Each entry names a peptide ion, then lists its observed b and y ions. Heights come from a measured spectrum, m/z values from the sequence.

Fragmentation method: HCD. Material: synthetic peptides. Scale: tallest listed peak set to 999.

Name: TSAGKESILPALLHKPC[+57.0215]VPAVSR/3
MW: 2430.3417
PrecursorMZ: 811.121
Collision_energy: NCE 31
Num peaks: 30
175.119 85 y1
189.087 42 b2
260.124 19 b3
262.151 20 y2
317.146 36 b4
443.234 38 y8^2
445.241 58 b5
507.282 99 y9^2
529.309 64 y5
574.283 107 b6
575.811 99 y10^2
628.378 26 y6
632.353 40 y11^2
661.315 47 b7
709.904 38 b14^2
772.940 300 y14^2
773.951 278 b15^2
829.482 126 y15^2
885.461 999 y8
886.024 40 y16^2
887.483 139 b9
929.540 177 y17^2
994.062 245 y18^2
1013.556 192 y9
1055.573 34 b11
1086.620 33 y20^2
1150.615 120 y10
1168.657 39 b12
1263.699 46 y11
1544.873 42 y14

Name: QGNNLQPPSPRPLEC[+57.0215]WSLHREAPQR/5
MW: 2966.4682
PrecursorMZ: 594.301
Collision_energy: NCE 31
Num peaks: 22
175.119 145 y1
186.087 30 b2
378.709 45 y6^2
400.230 32 y3
414.173 184 b4
427.227 24 y10^3
447.239 86 y7^2
503.781 80 y8^2
527.257 96 b5
547.297 163 y9^2
561.279 63 y13^3
595.307 703 b11^2
640.336 195 y10^2
678.015 116 y16^3
700.376 56 b13^2
707.025 109 y17^3
720.352 113 y11^2
739.376 803 y18^3
756.411 70 y6
771.727 999 y19^3
784.873 40 y12^2
814.413 105 y20^3

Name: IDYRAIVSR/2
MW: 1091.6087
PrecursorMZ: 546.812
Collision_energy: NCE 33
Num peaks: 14
175.119 48 y1
229.118 12 b2
262.151 7 y2
351.224 4 y6^2
361.219 9 y3
432.756 999 y7^2
474.303 10 y4
490.270 10 y8^2
545.341 40 y5
548.283 5 b4
619.320 5 b5
732.404 11 b6
831.472 12 b7
918.504 8 b8

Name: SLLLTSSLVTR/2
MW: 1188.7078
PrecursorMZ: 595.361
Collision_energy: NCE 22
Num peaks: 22
175.119 23 y1
201.123 408 b2
276.167 63 y2
314.207 694 b3
375.235 71 y3
382.219 15 y7^2
427.292 262 b4
438.761 35 y8^2
488.319 64 y4
495.303 400 y9^2
528.339 182 b5
551.845 18 y10^2
575.351 379 y5
615.371 55 b6
662.383 647 y6
702.403 17 b7
763.431 999 y7
815.487 20 b8
876.515 633 y8
914.556 21 b9
989.599 350 y9
1015.603 4 b10

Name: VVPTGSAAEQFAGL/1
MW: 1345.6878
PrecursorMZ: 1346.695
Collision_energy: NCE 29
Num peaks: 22
189.123 14 y2
199.144 18 b2
260.160 19 y3
407.229 49 y4
454.266 21 b5
535.287 69 y5
541.298 38 b6
612.335 128 b7
664.330 33 y6
683.372 199 b8
735.367 37 y7
806.404 27 y8
812.415 235 b9
893.436 10 y9
940.473 257 b10
950.458 46 y10
1051.505 19 y11
1087.542 271 b11
1148.558 999 y12
1158.579 173 b12
1215.600 46 b13
1247.627 14 y13

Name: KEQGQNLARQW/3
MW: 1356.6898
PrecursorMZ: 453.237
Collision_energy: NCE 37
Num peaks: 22
193.605 10 b3^2
205.097 62 y1
258.145 94 b2
286.145 50 b5^2
333.156 56 y2
337.193 6 y5^2
343.167 15 b6^2
386.203 116 b3
394.214 2 y6^2
399.709 8 b7^2
443.225 97 b4
489.257 274 y3
513.278 26 b9^2
560.294 999 y4
571.283 104 b5
577.307 3 b10^2
673.378 132 y5
685.326 168 b6
787.421 91 y6
798.410 22 b7
869.448 7 b8
915.480 3 y7